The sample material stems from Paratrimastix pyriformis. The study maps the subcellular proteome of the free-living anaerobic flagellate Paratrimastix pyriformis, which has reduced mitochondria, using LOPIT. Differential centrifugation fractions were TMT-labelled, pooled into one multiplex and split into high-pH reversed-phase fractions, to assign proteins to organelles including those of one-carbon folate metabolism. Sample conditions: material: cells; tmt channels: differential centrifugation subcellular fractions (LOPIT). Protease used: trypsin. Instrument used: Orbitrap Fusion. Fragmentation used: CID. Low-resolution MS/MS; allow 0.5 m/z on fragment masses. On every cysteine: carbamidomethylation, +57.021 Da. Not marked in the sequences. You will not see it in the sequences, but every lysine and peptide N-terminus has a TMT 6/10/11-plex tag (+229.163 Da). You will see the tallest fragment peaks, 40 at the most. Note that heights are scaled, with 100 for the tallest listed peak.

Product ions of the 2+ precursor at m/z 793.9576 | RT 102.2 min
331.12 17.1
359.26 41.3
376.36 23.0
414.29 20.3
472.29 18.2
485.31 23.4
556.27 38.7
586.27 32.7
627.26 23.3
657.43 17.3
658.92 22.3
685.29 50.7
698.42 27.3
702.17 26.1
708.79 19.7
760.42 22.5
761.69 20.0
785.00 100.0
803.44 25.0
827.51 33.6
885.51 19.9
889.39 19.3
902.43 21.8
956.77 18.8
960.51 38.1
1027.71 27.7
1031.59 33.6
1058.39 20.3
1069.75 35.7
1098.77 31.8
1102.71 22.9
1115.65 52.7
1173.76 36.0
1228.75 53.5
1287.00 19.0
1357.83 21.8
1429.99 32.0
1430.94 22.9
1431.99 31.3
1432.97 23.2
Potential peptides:
1. EIGGVVTAITNQR, 0.99
Modified residues: only the fixed ones
Precursor mass error: +1.0 ppm
Share of listed intensity explained: 47%
Bonds covered: 9 of 12
Taxon: Paratrimastix pyriformis
Marked peaks: 785.00: prec-H2O²⁺, 1228.75: y12, 1115.65: y11, 685.29: b5, 359.26: b1, 1069.75: b9, 586.27: b4, 702.17: y6, 803.44: y7, 902.43: y8, 1058.39: y10, 885.51: b7, 956.77: b8, 472.29: b2, 657.43: a5, 331.12: a1